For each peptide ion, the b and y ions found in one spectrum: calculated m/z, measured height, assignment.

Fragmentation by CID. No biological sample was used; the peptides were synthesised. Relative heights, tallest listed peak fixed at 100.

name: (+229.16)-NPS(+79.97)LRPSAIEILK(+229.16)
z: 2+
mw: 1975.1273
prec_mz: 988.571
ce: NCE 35
ms2:
- [344.213, 9, "b1"]
- [376.276, 24, "y1"]
- [441.266, 1, "b2"]
- [458.307, 6, "y6^2+"]
- [487.755, 2, "b6^2+"]
- [489.360, 8, "y2"]
- [501.823, 1, "y7^2+"]
- [531.271, 2, "b7^2+"]
- [566.789, 5, "b8^2+"]
- [602.444, 28, "y3"]
- [608.264, 1, "b3"]
- [623.331, 8, "b9^2+"]
- [628.400, 23, "y9^2+"]
- [684.942, 9, "y10^2+"]
- [687.853, 6, "b10^2+"]
- [721.348, 2, "b4"]
- [731.486, 8, "y4"]
- [744.395, 9, "b11^2+"]
- [768.442, 100, "y11^2+"]
- [800.937, 62, "b12^2+"]
- [816.968, 18, "y12^2+"]
- [844.570, 11, "y5"]
- [877.449, 21, "b5"]
- [915.608, 16, "y6"]
- [974.502, 9, "b6"]
- [1002.640, 5, "y7"]
- [1061.534, 1, "b7"]
- [1099.692, 36, "y8"]
- [1132.571, 2, "b8"]
- [1245.655, 4, "b9"]
- [1255.794, 13, "y9"]
- [1368.878, 16, "y10"]
- [1374.698, 14, "b10"]
- [1487.782, 4, "b11"]
- [1535.876, 6, "y11"]
- [1600.866, 14, "b12"]
- [1632.929, 6, "y12"]

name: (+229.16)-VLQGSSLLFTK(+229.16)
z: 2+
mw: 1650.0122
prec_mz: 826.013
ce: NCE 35
ms2:
- [329.239, 42, "b1"]
- [376.276, 35, "y1"]
- [442.323, 41, "b2"]
- [477.323, 37, "y2"]
- [570.381, 52, "b3"]
- [624.392, 73, "y3"]
- [627.403, 16, "b4"]
- [661.898, 3, "y10^2+"]
- [714.435, 30, "b5"]
- [737.476, 58, "y4"]
- [801.467, 35, "b6"]
- [850.560, 24, "y5"]
- [914.551, 45, "b7"]
- [937.592, 35, "y6"]
- [1024.624, 22, "y7"]
- [1027.635, 82, "b8"]
- [1081.646, 89, "y8"]
- [1174.703, 53, "b9"]
- [1209.704, 54, "y9"]
- [1275.751, 29, "b10"]
- [1322.788, 100, "y10"]

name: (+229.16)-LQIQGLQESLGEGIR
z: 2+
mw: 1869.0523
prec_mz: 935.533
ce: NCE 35
ms2:
- [288.203, 1, "y2"]
- [343.254, 50, "b1"]
- [345.224, 30, "y3"]
- [471.313, 90, "b2"]
- [474.267, 3, "y4"]
- [531.289, 14, "y5"]
- [584.397, 48, "b3"]
- [643.839, 1, "y12^2+"]
- [644.373, 13, "y6"]
- [700.381, 2, "y13^2+"]
- [712.456, 67, "b4"]
- [731.405, 77, "y7"]
- [764.410, 1, "y14^2+"]
- [769.477, 36, "b5"]
- [860.447, 26, "y8"]
- [882.561, 52, "b6"]
- [988.506, 32, "y9"]
- [1010.620, 35, "b7"]
- [1101.590, 18, "y10"]
- [1139.662, 54, "b8"]
- [1158.611, 100, "y11"]
- [1226.694, 21, "b9"]
- [1286.670, 57, "y12"]
- [1339.778, 15, "b10"]
- [1396.800, 9, "b11"]
- [1399.754, 52, "y13"]
- [1525.842, 32, "b12"]
- [1527.812, 54, "y14"]
- [1582.864, 6, "b13"]
- [1695.948, 16, "b14"]

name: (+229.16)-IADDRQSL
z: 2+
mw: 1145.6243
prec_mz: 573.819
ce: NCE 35
ms2:
- [343.254, 9, "b1"]
- [400.727, 12, "b5^2+"]
- [414.291, 6, "b2"]
- [464.756, 6, "b6^2+"]
- [503.294, 36, "y4"]
- [508.272, 8, "b7^2+"]
- [529.318, 100, "b3"]
- [618.321, 92, "y5"]
- [644.345, 32, "b4"]
- [733.348, 4, "y6"]
- [800.446, 3, "b5"]
- [804.385, 12, "y7"]

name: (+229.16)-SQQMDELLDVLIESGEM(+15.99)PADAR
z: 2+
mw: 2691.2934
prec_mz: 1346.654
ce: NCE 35
ms2:
- [529.273, 12, "y5"]
- [573.319, 6, "b3"]
- [676.308, 12, "y6"]
- [704.360, 6, "b4"]
- [816.401, 18, "y15^2+"]
- [819.387, 71, "b5"]
- [937.464, 12, "y17^2+"]
- [948.429, 35, "b6"]
- [949.404, 24, "y9"]
- [994.978, 12, "y18^2+"]
- [1060.498, 12, "y19^2+"]
- [1061.513, 41, "b7"]
- [1078.447, 24, "y10"]
- [1174.598, 35, "b8"]
- [1191.531, 18, "y11"]
- [1289.625, 100, "b9"]
- [1304.615, 41, "y12"]
- [1388.693, 41, "b10"]
- [1403.683, 29, "y13"]
- [1501.777, 41, "b11"]
- [1518.710, 18, "y14"]
- [1614.861, 29, "b12"]
- [1631.795, 6, "y15"]
- [1743.904, 24, "b13"]
- [1744.879, 18, "y16"]
- [1830.936, 6, "b14"]
- [1873.921, 18, "y17"]
- [1988.948, 6, "y18"]